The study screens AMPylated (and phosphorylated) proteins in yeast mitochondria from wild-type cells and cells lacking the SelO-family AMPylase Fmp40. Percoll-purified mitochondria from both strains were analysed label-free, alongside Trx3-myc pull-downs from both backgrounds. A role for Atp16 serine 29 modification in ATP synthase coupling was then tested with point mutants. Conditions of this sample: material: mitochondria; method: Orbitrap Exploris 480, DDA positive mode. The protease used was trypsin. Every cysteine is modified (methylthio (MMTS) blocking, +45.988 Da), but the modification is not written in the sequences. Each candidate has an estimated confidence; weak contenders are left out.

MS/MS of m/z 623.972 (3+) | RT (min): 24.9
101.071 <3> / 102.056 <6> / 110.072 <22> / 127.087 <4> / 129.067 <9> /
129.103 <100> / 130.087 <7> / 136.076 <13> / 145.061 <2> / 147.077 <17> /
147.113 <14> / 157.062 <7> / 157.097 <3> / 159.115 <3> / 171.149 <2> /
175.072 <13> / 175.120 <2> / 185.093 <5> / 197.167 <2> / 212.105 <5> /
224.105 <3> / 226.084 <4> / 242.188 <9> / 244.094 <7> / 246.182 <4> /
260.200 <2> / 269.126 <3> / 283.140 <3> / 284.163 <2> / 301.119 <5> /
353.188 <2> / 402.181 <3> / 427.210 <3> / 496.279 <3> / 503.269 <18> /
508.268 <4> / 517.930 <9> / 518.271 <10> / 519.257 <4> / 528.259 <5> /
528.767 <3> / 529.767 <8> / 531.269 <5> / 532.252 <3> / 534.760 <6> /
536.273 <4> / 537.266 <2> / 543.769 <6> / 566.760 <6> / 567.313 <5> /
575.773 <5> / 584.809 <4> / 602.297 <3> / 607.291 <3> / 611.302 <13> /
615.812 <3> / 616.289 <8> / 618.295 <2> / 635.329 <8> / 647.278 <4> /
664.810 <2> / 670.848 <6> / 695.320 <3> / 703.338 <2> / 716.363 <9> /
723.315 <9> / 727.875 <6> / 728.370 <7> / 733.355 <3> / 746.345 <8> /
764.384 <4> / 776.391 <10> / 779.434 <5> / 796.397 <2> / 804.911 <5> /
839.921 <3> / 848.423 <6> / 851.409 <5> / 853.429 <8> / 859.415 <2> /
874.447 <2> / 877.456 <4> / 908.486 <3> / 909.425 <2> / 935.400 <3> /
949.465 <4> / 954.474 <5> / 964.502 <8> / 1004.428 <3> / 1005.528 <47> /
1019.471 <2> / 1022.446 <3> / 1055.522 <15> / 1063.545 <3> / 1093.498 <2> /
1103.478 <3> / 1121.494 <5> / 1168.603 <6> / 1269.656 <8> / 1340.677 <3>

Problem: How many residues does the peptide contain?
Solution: A total of 18 residues.

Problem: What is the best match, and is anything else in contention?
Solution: SSSGPNATITTHGYSYVK
Confidence in the match: 0.99

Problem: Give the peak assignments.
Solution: 147.113 is y1, 246.182 is y2, 496.279 is y4, 716.363 is y6, 853.429 is y7, 427.210 is y7^2, 954.474 is y8, 1055.522 is y9, 528.259 is y9^2, 1168.603 is y10, 584.809 is y10^2, 1269.656 is y11, 635.329 is y11^2, 1340.677 is y12, 670.848 is y12^2, 727.875 is y13^2, 776.391 is y14^2, 804.911 is y15^2, 848.423 is y16^2, 175.072 is b2, 129.103 is y1-H2O, 130.087 is y1-NH3, 519.257 is y9-H2O^2, 796.397 is y15-NH3^2, 839.921 is y16-NH3^2, 157.062 is b2-H2O, 244.094 is b3-H2O, 301.119 is b4-H2O, 147.077 is a2, 618.295 is p-NH3^3, 269.126 is internal-GPN, 283.140 is internal-PNA, 110.072 is H immonium, 136.076 is Y immonium